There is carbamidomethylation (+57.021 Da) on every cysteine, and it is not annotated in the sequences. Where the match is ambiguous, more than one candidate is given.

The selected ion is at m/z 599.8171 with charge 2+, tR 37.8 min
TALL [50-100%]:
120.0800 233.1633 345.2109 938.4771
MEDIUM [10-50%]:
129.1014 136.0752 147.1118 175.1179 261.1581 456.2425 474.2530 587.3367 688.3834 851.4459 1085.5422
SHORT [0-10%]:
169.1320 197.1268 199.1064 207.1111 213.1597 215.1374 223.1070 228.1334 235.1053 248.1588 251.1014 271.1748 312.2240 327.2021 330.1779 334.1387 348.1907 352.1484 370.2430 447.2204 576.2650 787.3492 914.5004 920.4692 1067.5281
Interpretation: IFSYTLEPTK, very high
Theoretical neutral mass: 1197.6281 Da
Error: -7.1 ppm
Explained intensity: 88%
Backbone bonds with an ion: 9 of 9
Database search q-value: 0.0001
Measured neutral mass: 1197.620 Da
Peak annotations: {"immonium F": 120.08, "y(1)-H2O": 129.10, "immonium Y": 136.08, "y(1)": 147.11, "internal TL-H2O": 197.13, "internal PT": 199.11, "internal FS-CO": 207.11, "internal TL": 215.14, "internal SY-CO": 223.11, "a(2)": 233.16, "internal FS": 235.11, "y(2)": 248.16, "internal SY": 251.10, "b(2)": 261.16, "y(3)-H2O": 327.20, "b(3)-H2O": 330.18, "internal SYT-H2O": 334.14, "y(3)": 345.21, "b(3)": 348.19, "internal SYT": 352.15, "y(4)-H2O": 456.24, "y(4)": 474.25, "y(5)": 587.34, "y(6)": 688.38, "y(7)": 851.45, "y(8)-H2O": 920.47, "y(8)": 938.48, "y(9)-H2O": 1067.53, "y(9)": 1085.54}

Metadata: For digestion, trypsin was used. Spectra from Orbitrap Exploris 480, fragmentation method HCD.